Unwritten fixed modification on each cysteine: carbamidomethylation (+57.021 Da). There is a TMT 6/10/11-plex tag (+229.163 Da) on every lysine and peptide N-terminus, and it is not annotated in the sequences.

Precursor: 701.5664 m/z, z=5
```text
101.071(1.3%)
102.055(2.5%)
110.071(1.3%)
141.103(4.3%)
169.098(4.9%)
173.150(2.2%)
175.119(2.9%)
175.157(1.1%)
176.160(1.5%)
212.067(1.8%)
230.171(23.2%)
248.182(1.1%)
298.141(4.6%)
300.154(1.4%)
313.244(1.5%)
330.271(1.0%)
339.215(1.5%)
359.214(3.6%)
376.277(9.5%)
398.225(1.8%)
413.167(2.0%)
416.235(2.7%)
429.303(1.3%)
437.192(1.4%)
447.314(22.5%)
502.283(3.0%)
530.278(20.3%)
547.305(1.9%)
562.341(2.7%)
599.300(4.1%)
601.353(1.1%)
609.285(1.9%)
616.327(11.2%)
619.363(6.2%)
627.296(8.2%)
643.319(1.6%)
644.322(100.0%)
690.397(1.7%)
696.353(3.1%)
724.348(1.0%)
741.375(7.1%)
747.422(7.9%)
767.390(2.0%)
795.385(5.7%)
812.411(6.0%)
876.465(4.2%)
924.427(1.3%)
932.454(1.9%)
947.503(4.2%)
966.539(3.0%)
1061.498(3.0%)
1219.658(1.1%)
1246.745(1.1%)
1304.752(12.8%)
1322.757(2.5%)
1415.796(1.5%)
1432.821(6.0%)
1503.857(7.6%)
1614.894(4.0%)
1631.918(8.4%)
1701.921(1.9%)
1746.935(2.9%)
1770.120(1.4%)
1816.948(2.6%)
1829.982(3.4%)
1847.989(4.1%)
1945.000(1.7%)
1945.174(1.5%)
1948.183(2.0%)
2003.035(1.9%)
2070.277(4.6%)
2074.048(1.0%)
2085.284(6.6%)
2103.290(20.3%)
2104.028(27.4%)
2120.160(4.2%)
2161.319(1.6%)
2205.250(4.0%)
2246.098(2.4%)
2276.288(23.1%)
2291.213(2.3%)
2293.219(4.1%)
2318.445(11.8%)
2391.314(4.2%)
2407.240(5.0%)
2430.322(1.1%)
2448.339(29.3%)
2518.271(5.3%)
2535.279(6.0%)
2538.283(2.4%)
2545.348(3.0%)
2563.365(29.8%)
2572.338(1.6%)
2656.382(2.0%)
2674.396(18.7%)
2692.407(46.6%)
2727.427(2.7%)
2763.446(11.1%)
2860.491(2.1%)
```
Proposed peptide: EGNNPAEN[Deamidated]GDAKTDQAQKAEGAGDAK 0.90
Molecular formula: C134[13C]16H243N37[15N]4O54; Mass error: +0.3 ppm; Intensity explained: 75%; Bonds covered: 25 of 25; From protein: Non-histone chromosomal protein HMG-17 (HMGN2, P05204); Precursor neutral mass: 3502.796 Da
Peak labels: imm Q (101.071), imm E (102.055), int(PA-CO) (141.103), int(PA) (169.098), tag ion (230.171), int(PAE) (298.141), b(1) (359.214), y(1) (376.277), b(2)-H2O (398.225), int(PAEN[Deamidated]) (413.167), b(2) (416.235), y(2)-H2O (429.303), y(2) (447.314), a(3) (502.283), b(3) (530.278), y(3) (562.341), y(4)-H2O (601.353), a(4) (616.327), y(4) (619.363), b(4)-NH3 (627.296), b(4) (644.322), y(5) (690.397), b(5)-NH3 (724.348), b(5) (741.375), y(6) (747.422), b(6)-NH3 (795.385), b(6) (812.411), y(7) (876.465), b(7)-NH3 (924.427), y(8) (947.503), y(9) (1304.752), y(10)-NH3 (1415.796), y(10) (1432.821), y(11) (1503.857), y(12)-NH3 (1614.894), y(12) (1631.918), y(13) (1746.935), y(14)-H2O (1829.982), y(14) (1847.989), y(15) (2205.250), y(16) (2276.288), y(17) (2391.314), y(18)-H2O (2430.322), y(18) (2448.339), y(19)-H2O (2545.348), y(19) (2563.365), y(20)-H2O (2674.396), y(20) (2692.407), y(21) (2763.446), y(22) (2860.491)

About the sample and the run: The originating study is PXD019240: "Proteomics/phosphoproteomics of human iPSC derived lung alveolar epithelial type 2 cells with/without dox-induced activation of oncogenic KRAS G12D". Sample organism: Homo sapiens. Sample conditions: strain: iPSC line with NKX2-1 GFP and SFTPC tdTomato reporters; material: iPSC-derived alveolar epithelial type 2 cells; genotype: doxycycline-inducible KRAS G12D in AAVS1; extract: whole proteome; tmt mix: doxycycline vs vehicle. Proteins were cut into peptides with trypsin. MS/MS acquired on Q Exactive HF-X. Fragment m/z values are singly charged equivalents where a charge could be assigned, and as recorded otherwise.